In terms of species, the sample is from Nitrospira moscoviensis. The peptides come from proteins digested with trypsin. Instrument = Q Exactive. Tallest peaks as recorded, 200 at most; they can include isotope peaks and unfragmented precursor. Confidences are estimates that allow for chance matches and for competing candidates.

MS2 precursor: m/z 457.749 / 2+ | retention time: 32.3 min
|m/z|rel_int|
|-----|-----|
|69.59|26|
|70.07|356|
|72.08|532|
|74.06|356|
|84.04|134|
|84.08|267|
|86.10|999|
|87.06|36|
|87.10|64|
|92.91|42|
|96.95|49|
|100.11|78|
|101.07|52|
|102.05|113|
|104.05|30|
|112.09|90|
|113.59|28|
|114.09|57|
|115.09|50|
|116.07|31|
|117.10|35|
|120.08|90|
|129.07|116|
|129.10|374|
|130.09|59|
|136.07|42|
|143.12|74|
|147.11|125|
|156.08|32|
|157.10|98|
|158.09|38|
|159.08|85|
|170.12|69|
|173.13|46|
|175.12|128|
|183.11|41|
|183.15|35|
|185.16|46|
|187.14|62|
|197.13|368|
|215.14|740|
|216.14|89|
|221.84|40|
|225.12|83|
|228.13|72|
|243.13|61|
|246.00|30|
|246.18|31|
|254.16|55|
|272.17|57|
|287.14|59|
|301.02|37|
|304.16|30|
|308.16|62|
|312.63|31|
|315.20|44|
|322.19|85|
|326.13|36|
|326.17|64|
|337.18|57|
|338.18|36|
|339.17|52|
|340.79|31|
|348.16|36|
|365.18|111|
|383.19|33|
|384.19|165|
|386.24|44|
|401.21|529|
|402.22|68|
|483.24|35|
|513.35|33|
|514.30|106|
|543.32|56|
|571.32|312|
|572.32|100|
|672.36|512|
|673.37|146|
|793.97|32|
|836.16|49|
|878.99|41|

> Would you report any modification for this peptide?
Modifications to report: none.

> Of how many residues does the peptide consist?
It contains 8 residues.

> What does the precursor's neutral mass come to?
M = (m/z − 1.00728) × 2 = 913.483 Da.

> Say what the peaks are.
imm. P = 70.07; imm. T = 74.06; imm. E-H2O = 84.04; imm. L/I = 86.10; imm. L/I M+1 = 87.10; a_1 = 102.05; imm. R-NH3 = 112.09; int(TG) = 159.08; a_2 = 215.14; a_2 M+1 = 216.14; b_2-H2O = 225.12; b_2 = 243.13; int(PR) = 254.16; y_2-NH3 = 287.14; y_2 = 304.16; b_3-H2O = 326.17; b_4-H2O = 383.19; y_3-NH3 = 384.19; y_3 = 401.21; y_3 M+1 = 402.22; y_4 = 514.30; y_5 = 571.32; y_5 M+1 = 572.32; y_6 = 672.36; y_6 M+1 = 673.37

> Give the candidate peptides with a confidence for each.
EITGLPRE
How sure: 98%

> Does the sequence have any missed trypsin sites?
Missed cleavages: 1; C-terminal to R7.

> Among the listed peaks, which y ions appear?
y2, y3, y4, y5 and y6.